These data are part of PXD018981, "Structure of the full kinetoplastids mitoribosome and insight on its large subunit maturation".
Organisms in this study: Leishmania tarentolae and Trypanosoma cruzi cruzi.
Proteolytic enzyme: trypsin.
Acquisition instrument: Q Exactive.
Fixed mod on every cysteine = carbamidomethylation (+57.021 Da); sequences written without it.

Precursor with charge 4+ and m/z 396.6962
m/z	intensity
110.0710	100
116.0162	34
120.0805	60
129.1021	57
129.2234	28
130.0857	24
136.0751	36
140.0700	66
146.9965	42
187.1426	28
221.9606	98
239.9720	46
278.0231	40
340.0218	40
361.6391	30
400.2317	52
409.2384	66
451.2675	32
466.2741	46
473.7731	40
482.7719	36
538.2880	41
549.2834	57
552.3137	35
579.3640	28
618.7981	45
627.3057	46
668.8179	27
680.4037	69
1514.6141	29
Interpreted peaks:
mz,ion
466.2741,y3
579.3640,y4
680.4037,y5
409.2384,y6(2+)
482.7719,y7(2+)
627.3057,y9(2+)
129.1021,y1-18
130.0857,y1-17
400.2317,y6-18(2+)
473.7731,y7-18(2+)
538.2880,y8-18(2+)
618.7981,y9-17(2+)
668.8179,y10-18(2+)
110.0710,Imm-H
120.0805,Imm-F
136.0751,Imm-Y
Rank 1: QTTCEFHTIYRK (prob. 99%)
PTMs: only the fixed ones
Calculated monoisotopic mass: 1582.7562 Da
Error: -0.3 ppm
Bond coverage: 6 of 11
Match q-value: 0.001